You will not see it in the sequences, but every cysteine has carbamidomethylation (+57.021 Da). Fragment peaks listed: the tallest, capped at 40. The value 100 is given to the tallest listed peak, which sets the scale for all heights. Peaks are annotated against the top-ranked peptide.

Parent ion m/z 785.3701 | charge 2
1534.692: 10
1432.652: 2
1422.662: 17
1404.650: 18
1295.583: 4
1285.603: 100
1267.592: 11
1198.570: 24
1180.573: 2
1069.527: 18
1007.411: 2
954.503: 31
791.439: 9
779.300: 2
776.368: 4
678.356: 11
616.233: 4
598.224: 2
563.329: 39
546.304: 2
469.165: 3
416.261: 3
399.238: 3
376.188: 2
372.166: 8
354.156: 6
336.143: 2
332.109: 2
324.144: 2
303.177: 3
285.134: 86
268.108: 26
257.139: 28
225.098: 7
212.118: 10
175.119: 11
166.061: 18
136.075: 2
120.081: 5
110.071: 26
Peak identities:
110.07 → imm H
120.08 → imm F
136.08 → imm Y
175.12 → y1
225.10 → int. HS
257.14 → a2
285.13 → b2
303.18 → y2
332.11 → int. SED
354.16 → b3-H2O
372.17 → b3
376.19 → int. IDF
399.24 → y3-NH3
416.26 → y3
469.17 → int. HSED
546.30 → y4-NH3
563.33 → y4
598.22 → b5-H2O
616.23 → b5
678.36 → y5
776.37 → precursor-H2O++
779.30 → b6
791.44 → y6
954.50 → y7
1007.41 → b8
1069.53 → y8
1198.57 → y9
1267.59 → y10-H2O
1285.60 → y10
1404.65 → y11-H2O
1422.66 → y11
Sequences that fit:
1. FHSEDYIDFLQR: 0.99
Modified residues: none
Monoisotopic mass: 1568.7260 Da
Error: -0.2 ppm
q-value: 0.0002

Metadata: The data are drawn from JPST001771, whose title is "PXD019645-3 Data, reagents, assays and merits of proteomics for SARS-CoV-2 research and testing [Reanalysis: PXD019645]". Sample details: material: cells. The digest was prepared with trypsin. Instrument of acquisition: Orbitrap Fusion Lumos.